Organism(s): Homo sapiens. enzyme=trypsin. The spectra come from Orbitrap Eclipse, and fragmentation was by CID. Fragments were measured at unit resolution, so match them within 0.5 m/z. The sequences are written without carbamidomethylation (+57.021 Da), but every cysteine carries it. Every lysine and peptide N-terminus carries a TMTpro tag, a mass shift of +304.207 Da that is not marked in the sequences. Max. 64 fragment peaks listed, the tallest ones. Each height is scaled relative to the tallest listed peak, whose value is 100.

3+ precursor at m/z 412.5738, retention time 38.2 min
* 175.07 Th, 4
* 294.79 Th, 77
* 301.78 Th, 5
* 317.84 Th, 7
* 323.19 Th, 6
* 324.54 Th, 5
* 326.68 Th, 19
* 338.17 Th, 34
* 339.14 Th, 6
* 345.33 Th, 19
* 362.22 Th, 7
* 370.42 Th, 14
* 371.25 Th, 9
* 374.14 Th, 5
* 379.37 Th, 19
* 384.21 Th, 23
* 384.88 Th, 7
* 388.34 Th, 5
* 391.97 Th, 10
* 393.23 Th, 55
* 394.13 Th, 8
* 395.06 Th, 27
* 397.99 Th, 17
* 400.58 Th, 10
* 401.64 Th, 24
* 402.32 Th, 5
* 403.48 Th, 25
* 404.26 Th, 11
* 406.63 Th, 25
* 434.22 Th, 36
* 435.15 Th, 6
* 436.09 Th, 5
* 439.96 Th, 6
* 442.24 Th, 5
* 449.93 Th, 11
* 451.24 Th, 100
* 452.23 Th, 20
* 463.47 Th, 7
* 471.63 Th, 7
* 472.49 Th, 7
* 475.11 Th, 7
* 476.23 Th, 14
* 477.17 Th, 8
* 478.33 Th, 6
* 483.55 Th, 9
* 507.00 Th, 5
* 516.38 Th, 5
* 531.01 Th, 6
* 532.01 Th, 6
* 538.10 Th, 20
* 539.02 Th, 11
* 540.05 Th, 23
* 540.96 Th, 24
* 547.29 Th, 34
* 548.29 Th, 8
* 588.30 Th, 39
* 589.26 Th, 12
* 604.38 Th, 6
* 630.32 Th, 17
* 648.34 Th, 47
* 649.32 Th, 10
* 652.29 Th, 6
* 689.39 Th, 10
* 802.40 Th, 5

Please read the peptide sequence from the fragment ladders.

Given a precursor m/z of 412.5738 and a charge of 3+, the neutral mass equals 1234.700 Da.

Start at 19.018 (water plus a proton) and follow the y series from the C-terminus:
y1 175.07: +156.05 = R
y2 338.17: +163.10 = Y
y3 451.24: +113.07 = L/I
y4 588.30: +137.06 = H
y5 689.39: +101.09 = T
y6 802.40: +113.01 = L/I
From the final y ion to the whole peptide (MH+): 433.31 = E with the terminal +304.21

b ladder, starting at 1.007 for a proton, read from the N-terminus:
b1 434.22: +433.21 = E with the terminal +304.21
b2 547.29: +113.07 = L/I
b3 648.34: +101.05 = T

The match is ELTHIYR (calculated mass 1234.699 Da). The steps do not tell L from I, so the letters chosen there are not shown by the ladders.

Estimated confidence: confident, 99%
Ion assignments: {"y3": 451.24, "y4++": 294.79, "b4++": 393.23, "b3": 648.34, "y4": 588.30, "b1": 434.22, "b2": 547.29, "y2": 338.17, "prec-H2O+++": 406.63, "y6++": 401.64, "b4-H2O++": 384.21, "y3 isotope": 452.23, "y5++": 345.33, "b3-H2O": 630.32, "y4 isotope": 589.26, "b5++": 449.93, "b3 isotope": 649.32, "y5": 689.39, "b2 isotope": 548.29, "b1 isotope": 435.15, "y6": 802.40, "y1": 175.07}